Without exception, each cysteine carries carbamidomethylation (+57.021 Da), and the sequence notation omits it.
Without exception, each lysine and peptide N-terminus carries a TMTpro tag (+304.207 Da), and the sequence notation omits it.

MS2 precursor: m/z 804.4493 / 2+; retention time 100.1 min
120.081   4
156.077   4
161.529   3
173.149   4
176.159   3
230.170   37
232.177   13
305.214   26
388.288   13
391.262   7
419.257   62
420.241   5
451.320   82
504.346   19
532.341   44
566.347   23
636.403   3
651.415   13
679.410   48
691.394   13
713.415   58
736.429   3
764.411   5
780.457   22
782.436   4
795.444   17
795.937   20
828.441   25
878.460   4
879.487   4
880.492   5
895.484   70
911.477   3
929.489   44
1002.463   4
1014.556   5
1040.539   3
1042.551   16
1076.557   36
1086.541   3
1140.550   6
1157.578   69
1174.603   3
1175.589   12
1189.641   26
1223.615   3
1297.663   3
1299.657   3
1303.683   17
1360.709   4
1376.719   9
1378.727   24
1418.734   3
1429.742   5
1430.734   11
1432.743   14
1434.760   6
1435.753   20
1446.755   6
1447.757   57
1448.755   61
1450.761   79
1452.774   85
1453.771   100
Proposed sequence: NLFTDFDK
Confidence: 99%
Modified residues: only the fixed ones
Molecular formula: C62[13C]14H116N12[15N]4O21
Theoretical neutral mass: 1606.8852 Da
Mass error: -0.7 ppm
Intensity explained: 53%
Source protein: Eukaryotic translation initiation factor 3 subunit B (EIF3B, P55884)
Location: 264-271
Cleavage: one end was not made by the enzyme
Fragment annotation:
- 451.32: y1
- 895.48: b5
- 1157.58: b7
- 419.26: b1
- 713.42: y3
- 679.41: b3
- 929.49: y5
- 532.34: b2
- 1076.56: y6
- 1189.64: y7
- 305.21: tag ion
- 828.44: y4
- 566.35: y2
- 780.46: b4
- 795.94: parent-NH3^2
- 504.35: a2
- 795.44: parent-H2O^2
- 1042.55: b6
- 651.42: a3
- 391.26: a1
- 1140.55: b7-NH3
- 1014.56: a6
- 120.08: F immonium
- 878.46: b5-NH3
- 911.48: y5-H2O

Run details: Material from Homo sapiens was analysed. Sample details: strain: GSC456; material: glioblastoma stem cells; health: glioblastoma; fraction: 04. Cleavage enzyme: trypsin. MS/MS on Orbitrap Fusion Lumos, fragmentation by HCD.